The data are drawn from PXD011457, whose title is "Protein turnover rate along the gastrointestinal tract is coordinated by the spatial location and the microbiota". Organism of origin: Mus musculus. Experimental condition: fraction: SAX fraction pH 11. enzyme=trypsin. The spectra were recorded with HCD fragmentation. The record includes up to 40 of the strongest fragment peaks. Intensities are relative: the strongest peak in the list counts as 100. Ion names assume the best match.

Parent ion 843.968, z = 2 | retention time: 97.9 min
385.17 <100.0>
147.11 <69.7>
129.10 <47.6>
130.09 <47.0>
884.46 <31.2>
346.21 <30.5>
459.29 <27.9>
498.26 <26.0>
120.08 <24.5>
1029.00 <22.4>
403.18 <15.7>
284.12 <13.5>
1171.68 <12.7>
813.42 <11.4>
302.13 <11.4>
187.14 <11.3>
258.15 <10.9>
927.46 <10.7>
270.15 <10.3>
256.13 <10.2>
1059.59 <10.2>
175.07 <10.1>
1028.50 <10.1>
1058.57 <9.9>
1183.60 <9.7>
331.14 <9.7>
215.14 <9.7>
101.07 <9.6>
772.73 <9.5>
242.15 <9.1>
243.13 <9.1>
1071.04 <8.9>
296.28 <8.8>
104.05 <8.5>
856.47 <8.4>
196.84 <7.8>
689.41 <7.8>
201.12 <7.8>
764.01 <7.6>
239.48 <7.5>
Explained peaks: 147.11 is y1; 346.21 is y3; 459.29 is y4; 1058.57 is y9; 1171.68 is y10; 302.13 is b3; 403.18 is b4; 129.10 is y1-H2O; 130.09 is y1-NH3; 258.15 is y2-NH3; 284.12 is b3-H2O; 385.17 is b4-H2O; 498.26 is b5-H2O; 175.07 is a2; 187.14 is internal-TI-CO; 201.12 is internal-VT; 215.14 is internal-TI; 242.15 is internal-LQ; 243.13 is internal-LE; 101.07 is imm(Q); 1059.59 is y9 M+1
Rank 1: DSVTILELQTQLAQK
Estimated probability: 99%
Competing matches: none
Formula: C73H127N19O26
Explained intensity: 69%
Bond coverage: 7 of 14
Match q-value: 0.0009
Protein: Golgin subfamily A member 4 (Golga4, Q91VW5)
Position in protein: 2111-2125
Precursor neutral mass: 1685.921 Da